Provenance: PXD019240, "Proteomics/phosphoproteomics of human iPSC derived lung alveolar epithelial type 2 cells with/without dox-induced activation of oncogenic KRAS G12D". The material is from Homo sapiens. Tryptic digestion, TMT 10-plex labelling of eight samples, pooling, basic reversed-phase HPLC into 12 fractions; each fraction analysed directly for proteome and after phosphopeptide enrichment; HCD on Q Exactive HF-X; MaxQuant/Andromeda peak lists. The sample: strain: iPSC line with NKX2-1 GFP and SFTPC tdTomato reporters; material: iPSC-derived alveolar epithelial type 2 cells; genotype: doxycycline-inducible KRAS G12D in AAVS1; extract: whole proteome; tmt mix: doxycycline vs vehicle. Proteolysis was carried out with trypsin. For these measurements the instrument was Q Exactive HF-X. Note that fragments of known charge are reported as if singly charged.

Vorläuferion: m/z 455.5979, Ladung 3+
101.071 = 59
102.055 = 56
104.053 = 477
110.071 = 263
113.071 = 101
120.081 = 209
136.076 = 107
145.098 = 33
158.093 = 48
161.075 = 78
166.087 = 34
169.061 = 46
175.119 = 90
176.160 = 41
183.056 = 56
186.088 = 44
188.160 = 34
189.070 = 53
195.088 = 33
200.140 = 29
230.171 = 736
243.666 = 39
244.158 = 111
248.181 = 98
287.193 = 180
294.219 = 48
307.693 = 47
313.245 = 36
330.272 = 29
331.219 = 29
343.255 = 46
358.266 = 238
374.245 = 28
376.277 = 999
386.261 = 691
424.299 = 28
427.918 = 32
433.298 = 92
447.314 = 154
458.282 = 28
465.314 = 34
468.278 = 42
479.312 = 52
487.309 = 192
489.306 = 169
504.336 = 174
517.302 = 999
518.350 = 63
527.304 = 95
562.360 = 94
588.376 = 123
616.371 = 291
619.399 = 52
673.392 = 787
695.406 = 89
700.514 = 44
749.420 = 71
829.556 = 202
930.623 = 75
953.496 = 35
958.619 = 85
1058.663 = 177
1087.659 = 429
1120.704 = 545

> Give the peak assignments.
- 101.071: imm Q
- 104.053: imm M
- 158.093: internal GQ-CO
- 161.075: internal GM-CO
- 186.088: internal GQ
- 189.070: internal GM
- 230.171: whole tag
- 244.158: y2-NH3++
- 287.193: b1
- 358.266: a2
- 376.277: y1
- 386.261: b2
- 487.309: y2-NH3
- 489.306: a3
- 504.336: y2
- 517.302: b3
- 588.376: a4
- 616.371: b4
- 673.392: b5
- 749.420: y5

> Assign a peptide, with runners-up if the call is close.
(tmt)-GVMVGMGQK(tmt)
ID confidence: firm
Also possible: none